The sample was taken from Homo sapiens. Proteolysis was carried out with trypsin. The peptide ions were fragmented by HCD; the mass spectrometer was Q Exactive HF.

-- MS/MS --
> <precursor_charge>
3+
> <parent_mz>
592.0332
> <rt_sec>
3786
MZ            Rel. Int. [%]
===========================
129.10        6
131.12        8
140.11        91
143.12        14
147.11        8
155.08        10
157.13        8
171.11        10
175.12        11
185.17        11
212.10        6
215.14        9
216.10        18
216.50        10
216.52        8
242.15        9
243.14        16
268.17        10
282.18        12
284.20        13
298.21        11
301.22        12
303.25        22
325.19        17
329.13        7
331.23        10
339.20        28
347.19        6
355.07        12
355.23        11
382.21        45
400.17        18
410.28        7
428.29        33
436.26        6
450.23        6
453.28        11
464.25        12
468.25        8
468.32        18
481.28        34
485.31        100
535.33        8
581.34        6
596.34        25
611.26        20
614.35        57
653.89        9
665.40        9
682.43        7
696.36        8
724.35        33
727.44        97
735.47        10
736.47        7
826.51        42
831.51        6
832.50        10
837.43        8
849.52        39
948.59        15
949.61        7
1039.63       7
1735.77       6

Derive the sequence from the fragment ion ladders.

Precursor: m/z 592.0332; charge: 3+; neutral mass: 1773.078 Da.

Reading from the C-terminal end, the y series starts at water plus a proton (19.018):
y1 147.11: +128.09 = K
y ion 331.23: +184.12 = a gap that fits A + L/I (order open)
y ion 428.29: +97.06 = P
y ion 485.31: +57.02 = G
y ion 614.35: +129.04 = E
y ion 727.44: +113.09 = L/I
y ion 826.51: +99.07 = V
From the final y ion to the full peptide (MH+): 947.58 = a stretch of undetermined residues

b fragments, read from the N-terminus, starting with one proton (1.007):
b2 171.11: +170.10 = a gap that fits A + V, or G + L/I (order open)
b3 284.20: +113.09 = L/I
b ion 468.32: +184.12 = a gap that fits A + L/I (order open)
b ion 735.47: +267.15 = a stretch of undetermined residues
b ion 849.52: +114.05 = N
b ion 948.59: +99.07 = V

These singly charged ions give only part of the sequence: {170.10}L{184.12}{267.15}NVVLEGP{184.12}K. Any L could be I.

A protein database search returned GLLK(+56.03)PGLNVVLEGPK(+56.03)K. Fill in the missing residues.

170.10 = GL (calculated 170.106)
184.12 = K(+56.03) (calculated 184.121)
267.15 = PGL (calculated 267.158)
184.12 = K(+56.03) (calculated 184.121)
The peptide's calculated mass is 1773.076 Da.

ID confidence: 90%
Fragment assignments: 147.11 is y1, 331.23 is y2, 428.29 is y3, 485.31 is y4, 614.35 is y5, 727.44 is y6, 826.51 is y7, 653.89 is y12++, 171.11 is b2, 284.20 is b3, 468.32 is b4, 735.47 is b7, 849.52 is b8, 948.59 is b9, 129.10 is y1-H2O, 410.28 is y3-H2O, 596.34 is y5-H2O, 831.51 is b8-H2O, 832.50 is b8-NH3, 665.40 is b13-NH3++, 143.12 is a2, 155.08 is internal PG, 215.14 is internal LE-CO, 243.14 is internal LE, 268.17 is internal PGL, 282.18 is internal K(+56.03)P, 298.21 is internal LK(+56.03), 339.20 is internal K(+56.03)PG, 382.21 is internal PGLN, 468.25 is internal EGPK(+56.03), 481.28 is internal PGLNV